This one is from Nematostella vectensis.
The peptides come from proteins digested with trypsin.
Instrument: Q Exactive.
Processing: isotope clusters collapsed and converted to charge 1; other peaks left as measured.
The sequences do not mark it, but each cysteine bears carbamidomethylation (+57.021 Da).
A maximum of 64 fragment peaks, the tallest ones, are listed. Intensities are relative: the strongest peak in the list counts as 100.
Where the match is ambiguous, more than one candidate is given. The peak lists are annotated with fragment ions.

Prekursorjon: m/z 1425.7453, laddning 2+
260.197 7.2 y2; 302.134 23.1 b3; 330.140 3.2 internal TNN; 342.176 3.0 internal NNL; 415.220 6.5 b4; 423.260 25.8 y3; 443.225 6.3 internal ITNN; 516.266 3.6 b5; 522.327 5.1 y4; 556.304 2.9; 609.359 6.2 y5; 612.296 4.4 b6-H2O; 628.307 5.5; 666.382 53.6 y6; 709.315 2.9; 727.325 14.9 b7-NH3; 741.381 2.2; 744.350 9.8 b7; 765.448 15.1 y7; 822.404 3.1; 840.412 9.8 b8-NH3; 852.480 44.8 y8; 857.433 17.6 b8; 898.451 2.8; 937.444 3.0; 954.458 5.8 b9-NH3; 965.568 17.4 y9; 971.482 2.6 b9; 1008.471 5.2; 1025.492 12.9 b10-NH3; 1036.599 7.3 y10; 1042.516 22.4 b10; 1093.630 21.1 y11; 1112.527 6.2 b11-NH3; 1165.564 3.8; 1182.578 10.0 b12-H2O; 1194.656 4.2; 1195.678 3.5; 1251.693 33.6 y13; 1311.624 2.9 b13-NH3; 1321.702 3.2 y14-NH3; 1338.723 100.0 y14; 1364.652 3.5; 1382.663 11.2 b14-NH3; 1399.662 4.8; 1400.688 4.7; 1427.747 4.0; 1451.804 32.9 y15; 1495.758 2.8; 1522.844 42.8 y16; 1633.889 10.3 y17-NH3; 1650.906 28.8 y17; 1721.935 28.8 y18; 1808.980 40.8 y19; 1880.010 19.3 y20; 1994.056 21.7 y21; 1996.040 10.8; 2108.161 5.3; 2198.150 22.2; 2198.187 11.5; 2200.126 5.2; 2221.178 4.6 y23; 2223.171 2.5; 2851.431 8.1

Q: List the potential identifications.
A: SDVITNNLNASAQAISGTGALSVGSVYLK
Estimated confidence: 99%
Other possibilities: -

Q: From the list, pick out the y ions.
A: y2, y3, y4, y5, y6, y7, y8, y9, y10, y11, y13, y14, y15, y16, y17, y18, y19, y20, y21 and y23.